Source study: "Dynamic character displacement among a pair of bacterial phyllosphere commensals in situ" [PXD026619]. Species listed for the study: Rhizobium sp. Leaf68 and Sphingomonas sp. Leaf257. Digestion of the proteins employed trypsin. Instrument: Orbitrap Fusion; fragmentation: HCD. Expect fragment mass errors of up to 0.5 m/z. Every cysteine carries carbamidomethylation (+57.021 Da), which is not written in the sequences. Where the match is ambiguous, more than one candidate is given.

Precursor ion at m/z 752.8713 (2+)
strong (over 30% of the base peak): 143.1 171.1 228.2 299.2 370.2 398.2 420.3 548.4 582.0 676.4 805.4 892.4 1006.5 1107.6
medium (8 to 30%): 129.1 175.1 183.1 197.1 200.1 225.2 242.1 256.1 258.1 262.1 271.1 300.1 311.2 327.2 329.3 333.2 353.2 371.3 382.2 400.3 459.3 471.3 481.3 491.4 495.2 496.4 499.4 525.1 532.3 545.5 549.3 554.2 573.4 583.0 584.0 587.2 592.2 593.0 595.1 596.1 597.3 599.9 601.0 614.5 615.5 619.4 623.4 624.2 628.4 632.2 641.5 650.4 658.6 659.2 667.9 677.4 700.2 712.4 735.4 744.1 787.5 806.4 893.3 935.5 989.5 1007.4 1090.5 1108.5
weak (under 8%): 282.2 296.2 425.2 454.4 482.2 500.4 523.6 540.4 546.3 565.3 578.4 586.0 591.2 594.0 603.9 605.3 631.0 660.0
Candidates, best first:
1) AVAGVTNSEGAGASASR	99%
Modifications: none
Formula: C59H101N21O25
Mass error: +0.2 ppm
Intensity explained: 58%
Bond coverage: 15 of 16
Measured neutral mass: 1503.728 Da
Residues whose order the peaks leave open: A1-V2
Fragment ions: 676.4: y8, 299.2: b4, 548.4: y6, 892.4: y10, 1107.6: y12, 805.4: y9, 1006.5: y11, 370.2: a5, 171.1: b2, 420.3: y4, 143.1: a2, 398.2: b5, 619.4: y7, 744.1: p-H2O++, 667.9: y15++, 1007.4: y11 isotope, 1108.5: y12 isotope, 677.4: y8 isotope, 491.4: y5, 893.3: y10 isotope, 262.1: y2, 175.1: y1, 554.2: y12++, 242.1: b3, 333.2: y3, 481.3: b6-H2O, 989.5: y11-NH3, 271.1: a4, 499.4: b6, 549.3: y6 isotope, 1090.5: y12-NH3, 471.3: a6, 806.4: y9 isotope, 282.2: b4-NH3, 603.9: y13++